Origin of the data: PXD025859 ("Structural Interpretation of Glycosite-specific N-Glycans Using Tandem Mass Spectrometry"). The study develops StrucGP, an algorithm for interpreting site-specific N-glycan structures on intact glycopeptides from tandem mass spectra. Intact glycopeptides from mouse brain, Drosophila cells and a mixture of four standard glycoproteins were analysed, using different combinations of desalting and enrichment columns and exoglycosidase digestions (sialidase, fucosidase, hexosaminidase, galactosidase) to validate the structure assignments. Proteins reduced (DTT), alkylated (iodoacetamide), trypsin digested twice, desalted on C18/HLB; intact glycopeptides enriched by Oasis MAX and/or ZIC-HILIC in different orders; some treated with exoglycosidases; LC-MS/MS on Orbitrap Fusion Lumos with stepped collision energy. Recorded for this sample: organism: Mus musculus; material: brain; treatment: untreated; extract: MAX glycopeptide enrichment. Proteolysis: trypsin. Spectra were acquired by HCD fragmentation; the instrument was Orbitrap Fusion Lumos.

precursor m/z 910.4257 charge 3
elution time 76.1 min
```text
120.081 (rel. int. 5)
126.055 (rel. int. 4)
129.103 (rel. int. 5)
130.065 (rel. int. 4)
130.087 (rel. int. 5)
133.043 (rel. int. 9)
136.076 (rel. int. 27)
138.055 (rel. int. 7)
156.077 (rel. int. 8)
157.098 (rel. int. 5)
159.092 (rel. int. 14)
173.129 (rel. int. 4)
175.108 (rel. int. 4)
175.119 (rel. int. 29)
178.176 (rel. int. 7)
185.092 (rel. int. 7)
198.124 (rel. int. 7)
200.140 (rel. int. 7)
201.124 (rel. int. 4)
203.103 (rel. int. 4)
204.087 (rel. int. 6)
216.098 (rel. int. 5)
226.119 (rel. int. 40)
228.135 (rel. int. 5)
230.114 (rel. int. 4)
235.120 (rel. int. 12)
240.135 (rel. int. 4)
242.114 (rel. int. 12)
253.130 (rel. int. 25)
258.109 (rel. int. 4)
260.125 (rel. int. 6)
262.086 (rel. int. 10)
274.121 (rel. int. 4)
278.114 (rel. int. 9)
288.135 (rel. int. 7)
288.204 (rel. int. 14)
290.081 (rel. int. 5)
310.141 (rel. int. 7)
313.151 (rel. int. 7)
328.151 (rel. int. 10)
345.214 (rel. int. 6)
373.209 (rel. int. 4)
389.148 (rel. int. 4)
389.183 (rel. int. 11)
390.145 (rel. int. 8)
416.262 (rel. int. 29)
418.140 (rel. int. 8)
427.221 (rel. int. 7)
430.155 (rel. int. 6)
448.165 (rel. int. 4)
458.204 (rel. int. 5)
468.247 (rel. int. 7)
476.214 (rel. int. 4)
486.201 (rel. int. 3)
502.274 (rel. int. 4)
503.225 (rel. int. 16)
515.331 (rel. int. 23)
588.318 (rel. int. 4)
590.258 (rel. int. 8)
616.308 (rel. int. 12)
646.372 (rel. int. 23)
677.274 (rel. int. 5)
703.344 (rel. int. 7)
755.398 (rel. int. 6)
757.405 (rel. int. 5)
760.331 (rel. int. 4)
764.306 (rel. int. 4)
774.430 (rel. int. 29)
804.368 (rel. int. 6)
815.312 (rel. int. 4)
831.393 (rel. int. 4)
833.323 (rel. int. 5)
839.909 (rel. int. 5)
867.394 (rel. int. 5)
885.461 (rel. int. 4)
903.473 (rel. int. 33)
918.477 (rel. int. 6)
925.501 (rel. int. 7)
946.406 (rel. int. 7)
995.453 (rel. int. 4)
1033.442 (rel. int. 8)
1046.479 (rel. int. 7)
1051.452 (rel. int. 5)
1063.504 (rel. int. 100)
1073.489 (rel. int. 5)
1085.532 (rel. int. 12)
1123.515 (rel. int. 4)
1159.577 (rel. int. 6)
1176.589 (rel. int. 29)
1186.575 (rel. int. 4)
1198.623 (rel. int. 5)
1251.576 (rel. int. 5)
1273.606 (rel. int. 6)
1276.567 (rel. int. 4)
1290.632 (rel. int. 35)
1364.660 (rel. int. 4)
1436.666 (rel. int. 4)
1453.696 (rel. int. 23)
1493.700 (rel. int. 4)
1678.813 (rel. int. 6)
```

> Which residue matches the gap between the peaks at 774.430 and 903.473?
Gap of 129.043 observed, consistent with residue mass 129.043 for glutamate (E).

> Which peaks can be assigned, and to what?
y1 +R 175.119; y2 +I 288.204; y3 +Q 416.262; y4 +V 515.331; y5 +M 646.372; y6 +Q 774.430; y7 +E 903.473; y8 +C[Carbamidomethyl] 1063.504; y9 +I 1176.589; y10 +N 1290.632; y11 +Y 1453.696; y13 +PQ 1678.813; y13²⁺ 839.909; b2 +WT 288.135; b3 +C[Carbamidomethyl] 448.165; b5 +TQ 677.274; b6 +S 764.306; b9 +SIS 1051.452; b11 +PQ 1276.567; y6-NH3 757.405; y7-H2O 885.461; y8-NH3 1046.479; y10-NH3 1273.606; y11-NH3 1436.666; y13-NH3²⁺ 831.393; b3-H2O 430.155; b7-H2O 833.323; b8-H2O 946.406; b9-H2O 1033.442; int SP-CO 157.098; int SI-CO 173.129; int SP 185.092; int PQ-CO 198.124; int NI-CO 200.140; int SI 201.124; int QS 216.098; int PQ 226.119; int NI 228.135; int TQ 230.114; int EQ 258.109; int TC[Carbamidomethyl] 262.086; int IC[Carbamidomethyl] 274.121; int YN 278.114; int C[Carbamidomethyl]E 290.081; int SPQ 313.151; int EQM 389.148; int PQY 389.183; int C[Carbamidomethyl]TQ 390.145; int C[Carbamidomethyl]EQ 418.140; int SPQY 476.214; int PQYN 503.225; int PQYNI 616.308; imm. C(cam) 133.043; imm. Y 136.076; imm. W 159.092

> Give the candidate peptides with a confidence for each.
- WTC[Carbamidomethyl]TQSSISPQYNIC[Carbamidomethyl]EQMVQIR - 99%

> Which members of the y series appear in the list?
y1, y2, y3, y4, y5, y6, y7, y8, y9, y10, y11 and y13.

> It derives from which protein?
Cytoplasmic FMR1-interacting protein 2 (CYFIP2, Q96F07, Homo sapiens), residues 332 to 353 (shared; other genes: 3).

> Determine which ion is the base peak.
The peak at m/z 1063.504 comes from y8, that is, the last 8 residues (CEQMVQIR), charge 1+.